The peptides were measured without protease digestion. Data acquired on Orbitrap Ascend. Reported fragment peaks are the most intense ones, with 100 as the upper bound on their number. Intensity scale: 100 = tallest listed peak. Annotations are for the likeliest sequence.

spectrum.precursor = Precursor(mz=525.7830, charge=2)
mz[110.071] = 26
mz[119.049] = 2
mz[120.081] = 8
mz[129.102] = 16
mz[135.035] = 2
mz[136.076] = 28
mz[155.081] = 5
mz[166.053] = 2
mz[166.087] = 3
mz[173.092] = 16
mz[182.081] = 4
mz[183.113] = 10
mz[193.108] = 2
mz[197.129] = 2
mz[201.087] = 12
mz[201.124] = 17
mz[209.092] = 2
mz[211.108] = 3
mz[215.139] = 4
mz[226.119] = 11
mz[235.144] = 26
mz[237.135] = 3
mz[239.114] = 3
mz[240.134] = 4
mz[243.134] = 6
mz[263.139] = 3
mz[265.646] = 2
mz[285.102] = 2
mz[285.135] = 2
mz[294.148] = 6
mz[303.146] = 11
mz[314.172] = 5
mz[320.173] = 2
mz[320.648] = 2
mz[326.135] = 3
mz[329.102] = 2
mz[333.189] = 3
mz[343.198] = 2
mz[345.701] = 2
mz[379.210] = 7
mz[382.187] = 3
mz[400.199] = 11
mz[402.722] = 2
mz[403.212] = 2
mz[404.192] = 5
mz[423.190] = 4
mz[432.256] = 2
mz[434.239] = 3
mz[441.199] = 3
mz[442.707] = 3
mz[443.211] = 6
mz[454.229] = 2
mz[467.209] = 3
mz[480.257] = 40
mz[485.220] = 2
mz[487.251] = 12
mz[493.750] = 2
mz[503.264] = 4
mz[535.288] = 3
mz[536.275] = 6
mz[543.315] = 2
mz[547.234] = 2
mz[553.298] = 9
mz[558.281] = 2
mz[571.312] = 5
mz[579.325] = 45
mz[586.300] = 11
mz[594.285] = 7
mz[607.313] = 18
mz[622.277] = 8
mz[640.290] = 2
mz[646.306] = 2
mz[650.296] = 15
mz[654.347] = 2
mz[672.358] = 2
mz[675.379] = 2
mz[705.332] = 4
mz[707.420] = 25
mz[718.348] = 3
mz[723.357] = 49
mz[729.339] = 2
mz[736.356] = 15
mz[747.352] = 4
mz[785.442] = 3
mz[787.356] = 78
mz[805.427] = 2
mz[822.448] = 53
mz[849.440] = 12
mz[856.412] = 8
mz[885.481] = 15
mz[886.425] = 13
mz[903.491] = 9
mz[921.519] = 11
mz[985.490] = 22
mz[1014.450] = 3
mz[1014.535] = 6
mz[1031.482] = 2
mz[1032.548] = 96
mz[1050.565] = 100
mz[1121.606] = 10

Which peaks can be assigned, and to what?
166.087 y1, 379.210 y3, 480.257 y4, 579.325 y5, 707.420 y6, 822.448 y7, 921.519 y8, 571.312 b5, 672.358 b6, 885.481 b8, 345.701 y6-NH3++, 805.427 y7-NH3, 402.722 y7-H2O++, 403.212 y7-NH3++, 211.108 b2-H2O, 326.135 b3-H2O, 454.229 b4-H2O, 553.298 b5-H2O, 654.347 b6-H2O, 434.239 b8-H2O++, 201.124 a2, 543.315 a5, 1050.565 precursor, 343.198 VDK internal, 120.081 immonium F

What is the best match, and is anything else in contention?
EVDKVTGRF
Confidence: secure, 99%
Close rivals: none
Further peaks fit a co-eluting peptide: YVHM[Oxidation]VTHF/2 at m/z 525.25, with 263.139 b2, 303.146 y2, 400.199 b3, 404.192 y3, 503.264 y4, 547.234 b4, 646.306 b5, 650.296 y5, 747.352 b6, 787.356 y6, 886.425 y7